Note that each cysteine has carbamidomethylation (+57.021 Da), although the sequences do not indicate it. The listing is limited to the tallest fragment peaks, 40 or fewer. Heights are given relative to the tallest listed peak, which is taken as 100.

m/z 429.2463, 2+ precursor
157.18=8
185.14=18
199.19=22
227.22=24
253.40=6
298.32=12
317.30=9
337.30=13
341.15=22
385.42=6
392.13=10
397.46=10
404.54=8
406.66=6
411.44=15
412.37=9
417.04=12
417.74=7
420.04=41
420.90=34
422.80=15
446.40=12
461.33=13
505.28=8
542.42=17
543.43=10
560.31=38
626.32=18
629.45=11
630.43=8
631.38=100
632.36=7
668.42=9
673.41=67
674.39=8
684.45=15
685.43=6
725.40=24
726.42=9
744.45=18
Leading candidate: IALNEAAR - very high
PTMs: none | Molecular formula: C36H64N12O12 | Mass error: +1.6 ppm | Observed mass: 856.478 Da | Residues the ladder does not order: A6-R8
Peak assignments:
| m/z | ion |
|---|---|
| 317.30 | y3 |
| 446.40 | y4 |
| 560.31 | y5 |
| 673.41 | y6 |
| 337.30 | y6^2 |
| 744.45 | y7 |
| 185.14 | b2 |
| 298.32 | b3 |
| 157.18 | a2 or y1-H2O |
| 420.04 | p-H2O^2 |
| 674.39 | y6 isotope |

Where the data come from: Taxonomy: Magallana gigas. Sample details: material: gill mitochondria; extract: phosphoprotein-enriched mitochondrial proteins. Proteolysis: trypsin. Expect fragment mass errors of up to 0.5 m/z.